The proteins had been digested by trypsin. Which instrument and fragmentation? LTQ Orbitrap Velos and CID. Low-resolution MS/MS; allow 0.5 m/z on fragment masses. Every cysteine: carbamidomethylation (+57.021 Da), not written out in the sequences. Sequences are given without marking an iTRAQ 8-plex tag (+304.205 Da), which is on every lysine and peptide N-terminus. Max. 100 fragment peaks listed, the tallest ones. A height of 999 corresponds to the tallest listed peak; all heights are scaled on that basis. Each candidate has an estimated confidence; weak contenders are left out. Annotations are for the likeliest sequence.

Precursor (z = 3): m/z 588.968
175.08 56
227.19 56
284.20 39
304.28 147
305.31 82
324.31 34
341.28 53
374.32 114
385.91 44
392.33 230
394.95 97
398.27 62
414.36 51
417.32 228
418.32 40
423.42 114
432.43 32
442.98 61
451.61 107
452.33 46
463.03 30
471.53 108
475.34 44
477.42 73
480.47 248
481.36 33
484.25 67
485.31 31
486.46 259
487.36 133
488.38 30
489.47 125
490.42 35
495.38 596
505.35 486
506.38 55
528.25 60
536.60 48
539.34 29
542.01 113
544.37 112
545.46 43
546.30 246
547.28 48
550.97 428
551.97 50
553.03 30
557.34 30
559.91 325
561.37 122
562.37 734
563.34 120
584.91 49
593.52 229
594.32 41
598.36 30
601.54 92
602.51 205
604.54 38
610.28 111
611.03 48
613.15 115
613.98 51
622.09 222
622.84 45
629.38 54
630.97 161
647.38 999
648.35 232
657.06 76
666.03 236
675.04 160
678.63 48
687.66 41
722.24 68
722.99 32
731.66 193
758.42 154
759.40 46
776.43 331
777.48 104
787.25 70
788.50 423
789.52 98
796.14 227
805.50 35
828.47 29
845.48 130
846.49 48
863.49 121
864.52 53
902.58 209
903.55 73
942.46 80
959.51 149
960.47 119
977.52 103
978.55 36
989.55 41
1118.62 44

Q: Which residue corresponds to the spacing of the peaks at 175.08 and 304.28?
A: Taking the difference yields 129.20, in agreement with glutamate (E), residue mass 129.04.

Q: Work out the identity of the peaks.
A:
m/z 175.08: y1+ +R
m/z 304.28: y2+ +E
m/z 417.32: y3+ +L
m/z 546.30: y4+ +E
m/z 647.38: y5+ +T
m/z 776.43: y6+ +E
m/z 863.49: y7+ +S
m/z 432.43: y7++
m/z 977.52: y8+ +N
m/z 489.47: y8++
m/z 602.51: y10++ +PE
m/z 630.97: y11++ +G
m/z 392.33: b1+ +S
m/z 505.35: b2+ +L
m/z 562.37: b3+ +G
m/z 788.50: b5+ +PE
m/z 394.95: b5++
m/z 902.58: b6+ +N
m/z 989.55: b7+ +S
m/z 495.38: b7++
m/z 1118.62: b8+ +E
m/z 559.91: b8++
m/z 610.28: b9++ +T
m/z 675.04: b10++ +E
m/z 731.66: b11++ +L
m/z 796.14: b12++ +E
m/z 629.38: y5-H2O+
m/z 758.42: y6-H2O+
m/z 845.48: y7-H2O+
m/z 423.42: y7-H2O++
m/z 959.51: y8-H2O+
m/z 480.47: y8-H2O++
m/z 593.52: y10-H2O++
m/z 544.37: b3-H2O+
m/z 486.46: b7-H2O++
m/z 550.97: b8-H2O++
m/z 601.54: b9-H2O++
m/z 666.03: b10-H2O++
m/z 477.42: a2+
m/z 418.32: y3+ isotope
m/z 506.38: b2+ isotope
m/z 545.46: b3-H2O+ isotope
m/z 547.28: y4+ isotope
m/z 563.34: b3+ isotope
m/z 648.35: y5+ isotope
m/z 777.48: y6+ isotope
m/z 789.52: b5+ isotope
m/z 846.49: y7-H2O+ isotope
m/z 864.52: y7+ isotope
m/z 903.55: b6+ isotope
m/z 978.55: y8+ isotope

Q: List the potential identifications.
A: SLGPENSETELER
Confidence: near certain, 99%

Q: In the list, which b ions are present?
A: b1, b2, b3, b5, b6, b7, b8, b9, b10, b11 and b12.

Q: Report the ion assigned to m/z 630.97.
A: At m/z 630.97 the ion is y11++, which denotes the last 11 residues (GPENSETELER), charge 2+.